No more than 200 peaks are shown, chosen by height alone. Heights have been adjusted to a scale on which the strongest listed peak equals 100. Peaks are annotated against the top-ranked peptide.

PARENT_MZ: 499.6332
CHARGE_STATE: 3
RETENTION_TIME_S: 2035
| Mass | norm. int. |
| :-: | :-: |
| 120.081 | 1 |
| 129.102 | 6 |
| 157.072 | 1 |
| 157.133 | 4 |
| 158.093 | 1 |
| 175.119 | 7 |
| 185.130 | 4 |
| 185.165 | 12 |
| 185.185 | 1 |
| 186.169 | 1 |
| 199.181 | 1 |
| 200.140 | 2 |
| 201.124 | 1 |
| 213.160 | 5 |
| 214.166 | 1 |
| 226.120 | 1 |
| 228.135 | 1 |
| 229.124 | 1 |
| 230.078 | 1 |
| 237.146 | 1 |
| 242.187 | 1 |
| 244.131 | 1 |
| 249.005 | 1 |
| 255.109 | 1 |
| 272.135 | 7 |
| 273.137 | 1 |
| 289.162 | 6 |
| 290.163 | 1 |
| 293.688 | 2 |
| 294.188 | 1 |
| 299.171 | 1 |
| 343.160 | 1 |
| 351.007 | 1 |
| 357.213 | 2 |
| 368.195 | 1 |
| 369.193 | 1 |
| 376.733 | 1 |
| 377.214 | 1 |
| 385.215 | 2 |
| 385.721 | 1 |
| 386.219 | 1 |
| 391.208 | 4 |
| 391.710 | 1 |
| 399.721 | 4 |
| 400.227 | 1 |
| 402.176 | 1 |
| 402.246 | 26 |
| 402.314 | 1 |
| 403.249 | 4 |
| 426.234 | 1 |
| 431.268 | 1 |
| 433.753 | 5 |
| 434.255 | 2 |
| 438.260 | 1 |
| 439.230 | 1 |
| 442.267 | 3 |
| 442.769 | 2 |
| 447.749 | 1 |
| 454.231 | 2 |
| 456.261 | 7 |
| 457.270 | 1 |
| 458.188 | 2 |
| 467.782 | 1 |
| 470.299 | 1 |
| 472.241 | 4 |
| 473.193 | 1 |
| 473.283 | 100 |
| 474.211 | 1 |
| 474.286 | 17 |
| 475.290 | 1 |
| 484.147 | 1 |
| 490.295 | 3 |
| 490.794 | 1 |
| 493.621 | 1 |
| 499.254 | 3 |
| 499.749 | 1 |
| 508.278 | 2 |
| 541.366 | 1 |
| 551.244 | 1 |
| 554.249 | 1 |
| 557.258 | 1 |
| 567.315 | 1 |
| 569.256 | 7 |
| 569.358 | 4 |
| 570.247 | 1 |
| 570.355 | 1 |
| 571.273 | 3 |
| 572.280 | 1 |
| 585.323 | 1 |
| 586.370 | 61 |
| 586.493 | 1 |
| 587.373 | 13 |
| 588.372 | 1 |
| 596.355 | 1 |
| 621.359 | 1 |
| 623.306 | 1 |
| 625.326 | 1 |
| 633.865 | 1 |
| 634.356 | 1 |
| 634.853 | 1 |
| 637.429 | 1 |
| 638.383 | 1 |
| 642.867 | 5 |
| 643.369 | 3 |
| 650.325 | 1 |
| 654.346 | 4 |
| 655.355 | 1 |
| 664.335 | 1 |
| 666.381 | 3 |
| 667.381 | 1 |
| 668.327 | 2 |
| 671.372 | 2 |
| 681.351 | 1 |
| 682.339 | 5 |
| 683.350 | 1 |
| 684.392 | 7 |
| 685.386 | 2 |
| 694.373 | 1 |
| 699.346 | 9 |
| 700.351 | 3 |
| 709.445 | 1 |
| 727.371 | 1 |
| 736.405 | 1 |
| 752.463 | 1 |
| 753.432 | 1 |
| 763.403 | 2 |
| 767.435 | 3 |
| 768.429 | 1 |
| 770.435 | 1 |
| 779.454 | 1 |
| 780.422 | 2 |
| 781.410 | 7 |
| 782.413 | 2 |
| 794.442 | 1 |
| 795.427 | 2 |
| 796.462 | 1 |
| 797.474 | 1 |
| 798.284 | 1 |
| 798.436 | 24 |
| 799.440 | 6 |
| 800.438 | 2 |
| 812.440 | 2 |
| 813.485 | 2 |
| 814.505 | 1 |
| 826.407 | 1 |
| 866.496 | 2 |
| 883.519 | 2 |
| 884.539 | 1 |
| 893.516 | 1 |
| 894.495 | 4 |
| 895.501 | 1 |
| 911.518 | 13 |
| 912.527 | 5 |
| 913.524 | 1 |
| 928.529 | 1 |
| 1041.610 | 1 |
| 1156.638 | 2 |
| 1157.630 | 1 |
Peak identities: 175.119 = y(1)+, 289.162 = y(2)+, 402.246 = y(3)+, 473.283 = y(4)+, 237.146 = y(4)++, 586.370 = y(5)+, 293.688 = y(5)++, 928.529 = y(8)+, 1041.610 = y(9)+, 1156.638 = y(10)+, 386.219 = y(10)+++, 642.867 = y(11)++, 213.160 = b(2)+, 684.392 = b(6)+, 798.436 = b(7)+, 399.721 = b(7)++, 911.518 = b(8)+, 456.261 = b(8)++, 158.093 = y(1)-NH3+, 272.135 = y(2)-NH3+, 385.215 = y(3)-NH3+, 796.462 = y(7)-NH3+, 633.865 = y(11)-H2O++, 634.356 = y(11)-NH3++, 666.381 = b(6)-H2O+, 780.422 = b(7)-H2O+, 781.410 = b(7)-NH3+, 391.208 = b(7)-NH3++, 893.516 = b(8)-H2O+, 894.495 = b(8)-NH3+, 447.749 = b(8)-NH3++, 596.355 = b(11)-NH3++, 185.165 = a(2)+, 770.435 = a(7)+, 883.519 = a(8)+, 157.133 = LA-CO internal, 185.130 = LA internal, 200.140 = NL-CO internal, 228.135 = NL internal, 230.078 = DN internal, 242.187 = IK internal, 244.131 = KD internal, 299.171 = ALN internal, 343.160 = LDN internal, 357.213 = IKD internal, 458.188 = DLDN internal, 470.299 = IKDL internal, 472.241 = KDLD internal, 186.169 = a(2)+ isotope, 214.166 = b(2)+ isotope, 273.137 = y(2)-NH3+ isotope, 290.163 = y(2)+ isotope, 294.188 = y(5)++ isotope, 391.710 = b(7)-NH3++ isotope, 400.227 = b(7)++ isotope, 403.249 = y(3)+ isotope, 474.286 = y(4)+ isotope, 475.290 = y(4)+ 2nd isotope, 587.373 = y(5)+ isotope, 588.372 = y(5)+ 2nd isotope, 634.853 = y(11)-NH3++ isotope, 643.369 = y(11)++ isotope, 667.381 = b(6)-H2O+ isotope, 782.413 = b(7)-NH3+ isotope, 799.440 = b(7)+ isotope, 800.438 = b(7)+ 2nd isotope, 895.501 = b(8)-NH3+ isotope, 912.527 = b(8)+ isotope, 913.524 = b(8)+ 2nd isotope
Top candidate: VIKDLDNLLALNR 99%
PTMs: none; Chemical formula: C66H117N19O20; Precursor error: +3.7 ppm; Intensity explained: 76%; Organism: Akkermansia muciniphila; Observed mass: 1495.878 Da; Stretches of unproven order: V1-I2

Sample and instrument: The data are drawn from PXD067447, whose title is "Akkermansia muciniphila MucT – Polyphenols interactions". Material from Akkermansia muciniphila ATCC BAA-835 was analysed. Recorded for this sample: strain: MucT (ATCC BAA-835); material: cells; medium: basal medium; treatment: vehicle control; time: 12 h. Proteins were proteolysed with trypsin. Fragmentation was carried out by HCD, with Orbitrap Exploris 480 as the instrument.